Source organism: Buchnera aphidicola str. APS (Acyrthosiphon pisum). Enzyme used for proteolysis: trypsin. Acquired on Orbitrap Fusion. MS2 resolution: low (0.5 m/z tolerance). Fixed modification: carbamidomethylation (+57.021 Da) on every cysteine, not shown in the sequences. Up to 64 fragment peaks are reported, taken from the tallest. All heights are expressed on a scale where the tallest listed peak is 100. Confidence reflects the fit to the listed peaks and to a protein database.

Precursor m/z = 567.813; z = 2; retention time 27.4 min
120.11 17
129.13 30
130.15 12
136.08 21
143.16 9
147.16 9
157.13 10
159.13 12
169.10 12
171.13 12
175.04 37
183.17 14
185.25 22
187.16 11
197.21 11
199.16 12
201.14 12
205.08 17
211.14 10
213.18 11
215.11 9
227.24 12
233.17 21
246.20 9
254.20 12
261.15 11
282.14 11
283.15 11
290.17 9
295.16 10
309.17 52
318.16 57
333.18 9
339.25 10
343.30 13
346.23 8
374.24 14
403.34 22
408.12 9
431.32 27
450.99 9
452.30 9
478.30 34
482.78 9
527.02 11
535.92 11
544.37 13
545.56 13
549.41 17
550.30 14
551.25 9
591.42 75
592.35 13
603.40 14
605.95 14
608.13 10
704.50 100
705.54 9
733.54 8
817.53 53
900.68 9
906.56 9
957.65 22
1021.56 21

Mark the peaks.
* 175.04 = y1 +R
* 478.30 = y4 +STD
* 591.42 = y5 +I
* 704.50 = y6 +I
* 817.53 = y7 +I
* 482.78 = y8^2 +M(ox)
* 1021.56 = y9 +G
* 171.13 = b2 +IG
* 318.16 = b3 +M(ox)
* 431.32 = b4 +I
* 544.37 = b5 +I
* 157.13 = y1-18
* 374.24 = y3-17
* 143.16 = a2
* 403.34 = a4
* 290.17 = y2 or a3
* 592.35 = y5+i
* 705.54 = y6+i

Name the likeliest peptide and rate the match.
IGM(ox)IIISTDR
Assignment confidence: firm

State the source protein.
ATP synthase gamma chain (atpG, P57123), residues 76 to 85.

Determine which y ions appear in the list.
y1, y4, y5, y6, y7, y8 and y9.

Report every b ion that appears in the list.
b2, b3, b4 and b5.